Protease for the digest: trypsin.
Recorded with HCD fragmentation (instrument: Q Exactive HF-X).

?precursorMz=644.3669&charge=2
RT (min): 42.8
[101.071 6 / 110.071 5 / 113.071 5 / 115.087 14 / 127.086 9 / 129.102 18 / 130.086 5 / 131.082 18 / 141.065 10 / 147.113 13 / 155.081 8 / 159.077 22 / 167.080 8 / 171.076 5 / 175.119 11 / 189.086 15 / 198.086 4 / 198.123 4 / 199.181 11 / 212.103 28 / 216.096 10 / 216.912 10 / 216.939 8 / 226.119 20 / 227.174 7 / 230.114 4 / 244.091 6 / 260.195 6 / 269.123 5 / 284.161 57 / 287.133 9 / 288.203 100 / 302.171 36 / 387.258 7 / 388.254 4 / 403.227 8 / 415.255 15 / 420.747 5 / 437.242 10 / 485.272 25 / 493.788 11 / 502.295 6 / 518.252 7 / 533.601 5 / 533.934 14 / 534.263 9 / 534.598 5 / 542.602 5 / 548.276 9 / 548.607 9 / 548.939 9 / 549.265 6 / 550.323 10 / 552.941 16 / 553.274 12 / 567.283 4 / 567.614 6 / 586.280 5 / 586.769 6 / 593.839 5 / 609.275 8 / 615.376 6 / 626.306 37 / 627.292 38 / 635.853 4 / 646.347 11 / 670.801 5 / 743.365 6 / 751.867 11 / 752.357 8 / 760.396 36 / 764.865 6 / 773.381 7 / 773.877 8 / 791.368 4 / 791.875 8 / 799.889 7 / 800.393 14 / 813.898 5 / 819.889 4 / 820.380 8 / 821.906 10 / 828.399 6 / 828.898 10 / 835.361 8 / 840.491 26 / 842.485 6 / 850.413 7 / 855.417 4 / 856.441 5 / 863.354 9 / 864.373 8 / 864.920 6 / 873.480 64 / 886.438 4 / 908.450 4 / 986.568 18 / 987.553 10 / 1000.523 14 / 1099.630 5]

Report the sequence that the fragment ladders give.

The precursor at m/z 644.3669, charge 2+, has a neutral mass of 1286.719 Da.

The y ladder begins at 19.018 (water plus a proton) and is read from the C-terminus:
y1 175.119: +156.101 = R
y2 288.203: +113.084 = L/I
y3 403.227: +115.024 = D
y4 518.252: +115.025 = D
y5 646.347: +128.095 = K
y6 760.396: +114.049 = N
y7 873.480: +113.084 = L/I
y8 986.568: +113.088 = L/I
Taking the last y ion from MH+ leaves 301.16 = an unassigned stretch

Stepping through the b ions from the N-terminus, beginning from a proton (1.007):
b2 189.086: +188.079 = a gap consistent with G + M, or S + T
b3 302.171: +113.085 = L/I
b4 415.255: +113.084 = L/I
b? 1000.523: +585.268 = an unassigned stretch
Remaining mass between the last b ion and MH+ - H2O: 269.19 = a gap consistent with L/I + R

Partial sequence: [188.079]LLLNKDDLR. L stands for leucine or isoleucine, which have the same mass.

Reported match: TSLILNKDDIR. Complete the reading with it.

188.079 = TS (calculated 188.080)
Whole peptide: calculated 1286.719 Da, measured 1286.719.

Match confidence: 99%
Fragment assignments:
mz,ion
171.076,b2-H2O
175.119,y1
189.086,b2
284.161,b3-H2O
288.203,y2
302.171,b3
387.258,a4
403.227,y3
415.255,b4
437.242,y7^2
485.272,y8-NH3^2
493.788,y8^2
518.252,y4
550.323,y9^2
593.839,y10^2
635.853,prec-NH3^2
646.347,y5
743.365,y6-NH3
760.396,y6
856.441,y7-NH3
873.480,y7
986.568,y8
1000.523,b9
1099.630,y9